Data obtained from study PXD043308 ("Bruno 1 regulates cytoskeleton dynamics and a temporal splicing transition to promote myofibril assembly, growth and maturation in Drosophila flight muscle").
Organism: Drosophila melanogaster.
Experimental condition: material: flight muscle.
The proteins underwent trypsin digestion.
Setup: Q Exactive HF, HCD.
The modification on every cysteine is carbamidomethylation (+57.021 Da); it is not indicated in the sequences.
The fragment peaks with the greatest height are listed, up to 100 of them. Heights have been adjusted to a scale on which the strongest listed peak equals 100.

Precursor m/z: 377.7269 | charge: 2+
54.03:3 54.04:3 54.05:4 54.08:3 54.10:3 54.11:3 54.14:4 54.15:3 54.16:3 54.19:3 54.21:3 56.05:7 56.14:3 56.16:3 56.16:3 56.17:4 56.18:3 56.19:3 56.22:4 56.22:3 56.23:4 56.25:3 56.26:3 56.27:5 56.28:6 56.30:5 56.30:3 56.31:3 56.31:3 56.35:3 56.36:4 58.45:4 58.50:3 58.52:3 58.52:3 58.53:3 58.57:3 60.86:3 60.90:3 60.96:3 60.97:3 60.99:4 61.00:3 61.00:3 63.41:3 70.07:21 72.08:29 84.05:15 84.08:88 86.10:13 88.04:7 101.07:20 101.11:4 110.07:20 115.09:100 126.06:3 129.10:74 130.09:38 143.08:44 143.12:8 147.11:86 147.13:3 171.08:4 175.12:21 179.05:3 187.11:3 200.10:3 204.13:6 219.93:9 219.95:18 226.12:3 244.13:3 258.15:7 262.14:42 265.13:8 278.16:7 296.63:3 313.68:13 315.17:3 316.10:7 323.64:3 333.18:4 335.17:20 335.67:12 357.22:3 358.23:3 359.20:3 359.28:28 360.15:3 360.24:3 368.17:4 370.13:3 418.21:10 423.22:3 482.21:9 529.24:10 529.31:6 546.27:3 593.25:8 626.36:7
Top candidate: KPPVEGK
Match confidence: leaning, 80%
Runners-up: something else (doubtful, 20%)
Measured neutral mass: 753.439 Da
Fragment matches:
70.07 imm(P)
72.08 imm(V)
84.05 imm(E-H2O)
84.08 imm(K-NH3)
101.11 a1
129.10 y1-H2O
130.09 y1-NH3
147.11 y1
187.11 y2-NH3
204.13 y2
313.68 y6^2+
315.17 y3-H2O
333.18 y3
423.22 PPVE internal
626.36 y6